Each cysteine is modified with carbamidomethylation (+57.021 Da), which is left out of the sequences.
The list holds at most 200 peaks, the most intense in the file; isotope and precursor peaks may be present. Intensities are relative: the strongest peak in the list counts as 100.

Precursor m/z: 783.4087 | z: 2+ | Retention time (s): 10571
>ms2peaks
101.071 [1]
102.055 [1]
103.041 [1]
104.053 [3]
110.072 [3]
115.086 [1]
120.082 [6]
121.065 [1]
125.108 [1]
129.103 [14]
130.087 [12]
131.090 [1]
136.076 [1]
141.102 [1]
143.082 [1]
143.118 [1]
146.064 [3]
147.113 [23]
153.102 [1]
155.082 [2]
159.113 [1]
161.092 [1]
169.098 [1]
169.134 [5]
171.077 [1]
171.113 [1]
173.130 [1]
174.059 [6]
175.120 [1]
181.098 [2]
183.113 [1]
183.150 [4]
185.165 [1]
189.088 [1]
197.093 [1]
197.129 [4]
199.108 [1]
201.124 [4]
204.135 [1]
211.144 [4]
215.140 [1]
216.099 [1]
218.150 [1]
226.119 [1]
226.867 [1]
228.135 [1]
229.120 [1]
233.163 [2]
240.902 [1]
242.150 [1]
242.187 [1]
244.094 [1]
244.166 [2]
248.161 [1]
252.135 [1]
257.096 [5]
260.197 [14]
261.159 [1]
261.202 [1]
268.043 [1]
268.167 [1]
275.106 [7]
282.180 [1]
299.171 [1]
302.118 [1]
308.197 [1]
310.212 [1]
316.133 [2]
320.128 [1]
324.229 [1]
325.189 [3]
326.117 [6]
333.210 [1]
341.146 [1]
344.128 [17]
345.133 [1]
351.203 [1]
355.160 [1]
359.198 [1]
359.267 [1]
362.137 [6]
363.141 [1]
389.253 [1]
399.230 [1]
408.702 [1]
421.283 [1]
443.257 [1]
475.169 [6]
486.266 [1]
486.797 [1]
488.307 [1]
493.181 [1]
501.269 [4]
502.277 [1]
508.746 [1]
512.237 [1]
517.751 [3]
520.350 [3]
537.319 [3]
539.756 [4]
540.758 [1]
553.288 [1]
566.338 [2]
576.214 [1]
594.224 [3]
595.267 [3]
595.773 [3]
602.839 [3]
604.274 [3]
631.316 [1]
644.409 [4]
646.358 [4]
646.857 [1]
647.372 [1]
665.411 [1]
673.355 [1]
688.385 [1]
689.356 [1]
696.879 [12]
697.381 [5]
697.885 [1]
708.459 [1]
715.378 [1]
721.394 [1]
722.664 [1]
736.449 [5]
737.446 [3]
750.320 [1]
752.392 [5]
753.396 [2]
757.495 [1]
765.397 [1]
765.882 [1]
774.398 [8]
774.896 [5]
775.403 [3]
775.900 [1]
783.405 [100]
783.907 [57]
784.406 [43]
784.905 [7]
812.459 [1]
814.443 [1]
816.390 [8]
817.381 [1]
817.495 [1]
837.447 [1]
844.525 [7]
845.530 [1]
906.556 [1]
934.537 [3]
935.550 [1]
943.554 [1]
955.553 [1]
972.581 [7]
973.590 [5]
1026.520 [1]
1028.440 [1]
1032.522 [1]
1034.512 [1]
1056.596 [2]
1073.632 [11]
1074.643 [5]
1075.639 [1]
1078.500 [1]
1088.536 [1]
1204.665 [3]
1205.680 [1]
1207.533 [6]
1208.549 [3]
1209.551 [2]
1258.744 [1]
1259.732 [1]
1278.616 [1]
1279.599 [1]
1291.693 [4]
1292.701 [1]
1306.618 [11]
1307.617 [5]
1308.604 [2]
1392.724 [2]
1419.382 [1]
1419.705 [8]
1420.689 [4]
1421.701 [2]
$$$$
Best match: [Acetyl]-MTSMTQSLREVIK (confidence 99%)
Modifications: acetylation on the N-terminus
Chemical formula: C65H116N18O22S2
Mass error: +4.8 ppm
Matched intensity: 74%
Bonds covered: 12 of 12
Organism: Homo sapiens
Assigned peaks: 147.113 -> y1 +K; 260.197 -> y2 +I; 359.267 -> y3 +V; 488.307 -> y4 +E; 644.409 -> y5 +R; 757.495 -> y6 +L; 844.525 -> y7 +S; 972.581 -> y8 +Q; 486.797 -> y8^2; 1073.632 -> y9 +T; 537.319 -> y9^2; 1204.665 -> y10 +M; 602.839 -> y10^2; 1291.693 -> y11 +S; 646.358 -> y11^2; 696.879 -> y12^2 +T; 174.059 -> b1 +[Acetyl]-M; 275.106 -> b2 +T; 362.137 -> b3 +S; 493.181 -> b4 +M; 594.224 -> b5 +T; 1078.500 -> b9; 539.756 -> b9^2; 1207.533 -> b10 +E; 604.274 -> b10^2; 1306.618 -> b11 +V; 1419.705 -> b12 +I; 129.103 -> y1-H2O; 130.087 -> y1-NH3; 242.187 -> y2-H2O; 955.553 -> y8-NH3; 1056.596 -> y9-NH3; 257.096 -> b2-H2O; 344.128 -> b3-H2O; 475.169 -> b4-H2O; 576.214 -> b5-H2O; 595.267 -> b10-H2O^2; 146.064 -> a1; 1278.616 -> a11; 774.398 -> prec-H2O^2; 783.405 -> prec^2; 161.092 -> TS-CO internal; 171.077 -> TS-H2O internal; 173.130 -> SL-CO internal; 183.113 -> SL-H2O internal; 189.088 -> TS internal; 201.124 -> SL internal; 216.099 -> QS internal; 229.120 -> EV internal; 302.118 -> TSM-H2O internal; 320.128 -> TSM internal; 486.266 -> SLRE internal; 101.071 -> Imm-Q; 102.055 -> Imm-E; 104.053 -> Imm-M; 131.090 -> y1-NH3+i; 261.202 -> y2+i; 345.133 -> b3-H2O+i; 363.141 -> b3+i; 595.773 -> b10-H2O^2+i; 646.857 -> y11^2+i; 697.381 -> y12^2+i; 697.885 -> y12^2+2i; 774.896 -> prec-H2O^2+i; 775.403 -> prec-H2O^2+2i; 775.900 -> prec-H2O^2+3i; 783.907 -> prec^2+i; 784.406 -> prec^2+2i; 784.905 -> prec^2+3i; 845.530 -> y7+i; 973.590 -> y8+i; 1074.643 -> y9+i; 1075.639 -> y9+2i; 1292.701 -> y11+i; 1307.617 -> b11+i

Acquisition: The sample was taken from Homo sapiens. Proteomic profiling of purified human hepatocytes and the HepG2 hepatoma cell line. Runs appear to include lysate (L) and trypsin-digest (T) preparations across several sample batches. Experimental condition: method: Q Exactive, LC-MS/MS. The proteins were cleaved with trypsin. The fragmentation method was HCD.